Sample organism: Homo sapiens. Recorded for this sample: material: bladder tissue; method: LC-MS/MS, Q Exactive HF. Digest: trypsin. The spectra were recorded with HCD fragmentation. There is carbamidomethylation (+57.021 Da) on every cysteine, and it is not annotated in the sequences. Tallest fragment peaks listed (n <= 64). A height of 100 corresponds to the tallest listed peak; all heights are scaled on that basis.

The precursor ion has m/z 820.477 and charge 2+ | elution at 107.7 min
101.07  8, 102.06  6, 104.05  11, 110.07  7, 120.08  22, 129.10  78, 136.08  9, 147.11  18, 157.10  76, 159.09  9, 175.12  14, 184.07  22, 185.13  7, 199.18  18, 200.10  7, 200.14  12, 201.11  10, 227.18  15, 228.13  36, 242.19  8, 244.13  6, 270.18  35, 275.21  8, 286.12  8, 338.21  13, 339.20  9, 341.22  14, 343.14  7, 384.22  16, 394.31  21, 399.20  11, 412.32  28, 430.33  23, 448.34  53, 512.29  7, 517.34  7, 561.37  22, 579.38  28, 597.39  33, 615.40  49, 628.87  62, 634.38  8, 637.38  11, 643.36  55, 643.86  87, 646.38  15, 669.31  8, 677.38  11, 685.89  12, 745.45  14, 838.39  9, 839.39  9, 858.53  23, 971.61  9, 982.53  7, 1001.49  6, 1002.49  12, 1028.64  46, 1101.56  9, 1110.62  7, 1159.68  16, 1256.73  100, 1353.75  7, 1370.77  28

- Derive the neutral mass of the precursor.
  Neutral mass = 2 × (m/z − 1.00728) = 1638.939 Da.

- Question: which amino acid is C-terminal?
  That is lysine (K).

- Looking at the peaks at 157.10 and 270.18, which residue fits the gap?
  The residue mass of leucine or isoleucine (L/I) is 113.08, which matches the gap of 113.08.

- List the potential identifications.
  [+43.0058]-IINPMGLLVEELKK (99%)

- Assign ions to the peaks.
  102.06 = E immonium; 104.05 = M immonium; 129.10 = a1; 147.11 = y1; 157.10 = b1; 199.18 = internal LL-CO; 200.14 = internal IN-CO; 227.18 = internal LL; 228.13 = internal IN; 242.19 = a2; 270.18 = b2; 275.21 = y2; 286.12 = internal PMG; 343.14 = internal NPM; 384.22 = b3; 399.20 = internal PMGL; 512.29 = internal PMGLL; 517.34 = y4; 628.87 = y11++; 646.38 = y5; 677.38 = y12-NH3++; 685.89 = y12++; 745.45 = y6; 858.53 = y7; 971.61 = y8; 1028.64 = y9; 1159.68 = y10; 1256.73 = y11; 1353.75 = y12-NH3; 1370.77 = y12

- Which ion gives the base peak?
  m/z 1256.73: y11, the last 11 residues (PMGLLVEELKK), charge 1+.